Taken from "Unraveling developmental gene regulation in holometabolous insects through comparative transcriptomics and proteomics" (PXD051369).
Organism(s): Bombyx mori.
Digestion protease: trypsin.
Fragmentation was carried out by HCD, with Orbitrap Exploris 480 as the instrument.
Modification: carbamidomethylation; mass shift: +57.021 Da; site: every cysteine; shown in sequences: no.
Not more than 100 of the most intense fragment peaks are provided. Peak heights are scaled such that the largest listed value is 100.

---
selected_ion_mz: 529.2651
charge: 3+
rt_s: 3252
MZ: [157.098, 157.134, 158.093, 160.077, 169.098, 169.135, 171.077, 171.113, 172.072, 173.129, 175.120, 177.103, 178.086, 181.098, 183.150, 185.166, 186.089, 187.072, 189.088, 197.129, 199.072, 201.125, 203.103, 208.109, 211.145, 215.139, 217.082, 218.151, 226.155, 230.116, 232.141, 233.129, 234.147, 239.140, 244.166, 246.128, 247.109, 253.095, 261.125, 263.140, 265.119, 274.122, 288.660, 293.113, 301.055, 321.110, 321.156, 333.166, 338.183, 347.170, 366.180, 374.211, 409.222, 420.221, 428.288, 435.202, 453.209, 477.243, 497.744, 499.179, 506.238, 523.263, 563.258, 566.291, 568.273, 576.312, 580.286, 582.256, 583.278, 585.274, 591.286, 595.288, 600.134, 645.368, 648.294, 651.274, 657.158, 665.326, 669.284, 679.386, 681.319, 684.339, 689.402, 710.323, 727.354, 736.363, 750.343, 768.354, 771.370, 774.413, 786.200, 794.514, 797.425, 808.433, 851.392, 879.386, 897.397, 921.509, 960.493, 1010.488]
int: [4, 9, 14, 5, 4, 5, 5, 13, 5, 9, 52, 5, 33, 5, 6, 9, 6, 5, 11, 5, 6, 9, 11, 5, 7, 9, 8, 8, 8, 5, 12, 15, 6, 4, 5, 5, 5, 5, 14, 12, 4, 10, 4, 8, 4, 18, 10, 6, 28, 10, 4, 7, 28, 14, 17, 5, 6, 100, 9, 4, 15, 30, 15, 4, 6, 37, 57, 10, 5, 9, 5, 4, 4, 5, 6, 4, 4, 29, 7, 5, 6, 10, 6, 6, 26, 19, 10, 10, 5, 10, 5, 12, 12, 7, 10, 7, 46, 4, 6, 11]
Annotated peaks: y1 175.120, y4 420.221, y5 477.243, y6 576.312, y6^2 288.660, y7 689.402, b2 217.082, b5 582.256, b6 669.284, b7 768.354, b8 897.397, b9 1010.488, y1-NH3 158.093, b2-H2O 199.072, b6-H2O 651.274, b7-H2O 750.343, b8-H2O 879.386, a2 189.088, parent-H2O^3 523.263, int. IHS 338.183, int. DIH 366.180, int. DIHS 453.209
Call: SEDIHSVEIVGGSTR - secure
Mods: none | Chemical formula: C65H108N20O26 | Monoisotopic mass: 1584.7744 Da | Backbone bonds with an ion: 9 of 14 | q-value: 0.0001 | Protein's organism: Bombyx mori